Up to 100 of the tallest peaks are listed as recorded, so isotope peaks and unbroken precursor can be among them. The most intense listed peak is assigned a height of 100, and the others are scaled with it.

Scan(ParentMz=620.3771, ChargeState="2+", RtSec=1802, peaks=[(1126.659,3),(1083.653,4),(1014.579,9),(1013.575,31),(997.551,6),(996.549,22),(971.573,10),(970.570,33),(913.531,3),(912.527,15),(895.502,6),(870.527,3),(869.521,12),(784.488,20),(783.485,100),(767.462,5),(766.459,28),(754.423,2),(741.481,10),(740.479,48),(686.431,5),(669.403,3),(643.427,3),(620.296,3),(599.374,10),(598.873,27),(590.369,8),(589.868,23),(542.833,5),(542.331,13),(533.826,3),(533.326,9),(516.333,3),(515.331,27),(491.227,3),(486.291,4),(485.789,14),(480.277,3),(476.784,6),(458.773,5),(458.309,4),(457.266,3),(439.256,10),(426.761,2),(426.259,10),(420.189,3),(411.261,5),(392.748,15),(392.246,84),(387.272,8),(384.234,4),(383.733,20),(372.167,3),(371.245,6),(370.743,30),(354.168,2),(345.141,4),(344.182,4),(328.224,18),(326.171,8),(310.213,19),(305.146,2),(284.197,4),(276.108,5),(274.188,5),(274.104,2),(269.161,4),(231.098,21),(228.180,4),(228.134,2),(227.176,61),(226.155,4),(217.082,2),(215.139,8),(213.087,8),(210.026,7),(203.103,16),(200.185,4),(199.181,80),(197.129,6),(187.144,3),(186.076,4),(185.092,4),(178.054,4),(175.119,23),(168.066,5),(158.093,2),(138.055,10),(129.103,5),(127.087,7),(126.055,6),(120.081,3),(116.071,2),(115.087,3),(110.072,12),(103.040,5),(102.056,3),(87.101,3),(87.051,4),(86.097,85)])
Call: ILTEPK(+43.01)GALVR
How sure: 0.90
Modifications: carbamylation on K6
Elemental formula: C55H98N16O16
Explained intensity: 66%
Backbone bonds with an ion: 10 of 10
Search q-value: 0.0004
Protein's organism: Candidatus Nitrospira
Order not fixed by the main ion series: none
Peak assignments: 86.097 (imm(L/I)) | 87.101 (imm(L/I) M+1) | 102.056 (imm(E)) | 158.093 (y_1-NH3) | 175.119 (y_1) | 187.144 (int. LT-CO) | 197.129 (int. LT-H2O) | 199.181 (a_2) | 200.185 (a_2 M+1) | 203.103 (int. TE-CO) | 213.087 (int. TE-H2O) | 215.139 (int. LT) | 227.176 (b_2) | 228.180 (b_2 M+1) | 231.098 (int. TE) | 269.161 (int. PK(+43.01)) | 274.188 (y_2) | 284.197 (int. ALV) | 310.213 (b_3-H2O) | 326.171 (int. LTE-H2O) | 328.224 (b_3) | 344.182 (int. LTE) | 383.733 (y_7-NH3^2) | 384.234 (y_7-NH3^2 M+1) | 387.272 (y_3) | 392.246 (y_7^2) | 392.748 (y_7^2 M+1) | 439.256 (b_4-H2O) | 457.266 (b_4) | 458.309 (y_4) | 515.331 (y_5) | 516.333 (y_5 M+1) | 669.403 (y_6-NH3) | 686.431 (y_6) | 766.459 (y_7-NH3) | 767.462 (y_7-NH3 M+1) | 783.485 (y_7) | 784.488 (y_7 M+1) | 895.502 (y_8-NH3) | 912.527 (y_8) | 913.531 (y_8 M+1) | 996.549 (y_9-NH3) | 997.551 (y_9-NH3 M+1) | 1013.575 (y_9) | 1014.579 (y_9 M+1) | 1126.659 (y_10)

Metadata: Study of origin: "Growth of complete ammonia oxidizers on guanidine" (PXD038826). The sample under study is from Candidatus Nitrospira inopinata. Cells lysed in urea/thiourea, reduced with DTT, alkylated with iodoacetamide, trypsin digested, desalted on C18 ZipTips; nanoLC-MS on Q Exactive HF, Orbitrap MS 350-1550 m/z at 120,000 resolution. The protein sample was treated with trypsin for digestion. Spectra were acquired by HCD fragmentation; the instrument was Q Exactive HF.